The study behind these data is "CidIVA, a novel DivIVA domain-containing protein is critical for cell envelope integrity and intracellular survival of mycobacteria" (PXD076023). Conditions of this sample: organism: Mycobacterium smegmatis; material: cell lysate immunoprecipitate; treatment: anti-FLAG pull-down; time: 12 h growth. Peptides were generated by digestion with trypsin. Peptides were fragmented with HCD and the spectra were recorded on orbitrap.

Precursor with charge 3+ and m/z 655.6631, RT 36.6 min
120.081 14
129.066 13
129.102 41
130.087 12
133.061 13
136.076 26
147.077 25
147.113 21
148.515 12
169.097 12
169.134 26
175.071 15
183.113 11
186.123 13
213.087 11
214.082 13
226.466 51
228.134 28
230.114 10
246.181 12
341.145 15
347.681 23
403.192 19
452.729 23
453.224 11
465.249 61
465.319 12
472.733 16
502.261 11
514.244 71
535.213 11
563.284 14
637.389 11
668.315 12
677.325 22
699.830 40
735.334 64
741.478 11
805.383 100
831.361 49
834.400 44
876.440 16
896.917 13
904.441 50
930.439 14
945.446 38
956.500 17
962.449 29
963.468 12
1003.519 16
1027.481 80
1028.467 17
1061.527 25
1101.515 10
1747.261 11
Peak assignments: b7 805.383, y7 735.334, b4 465.249, b8 904.441, y8 834.400, y1-H2O 129.102, y9 962.449, int. QV 228.134, y10 1061.527, b8^2 452.729, b6 677.325, y1 147.113, b7^2 403.192, y9-H2O^2 472.733, b9 1003.519, int. PDQ 341.145, y5 563.284, y1-NH3 130.087, y2 246.181, int. PD 213.087, b9^2 502.261
Matches: {"HVEVPDQVVQVGDDAMVK": "near certain, 99%"}
Modifications: none
Mass error: +0.1 ppm
Matched intensity: 46%
Cleavages seen: 10 of 17
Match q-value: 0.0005
Residues whose order the peaks leave open: H1-V4, P5-D6, G12-D13, D14-M16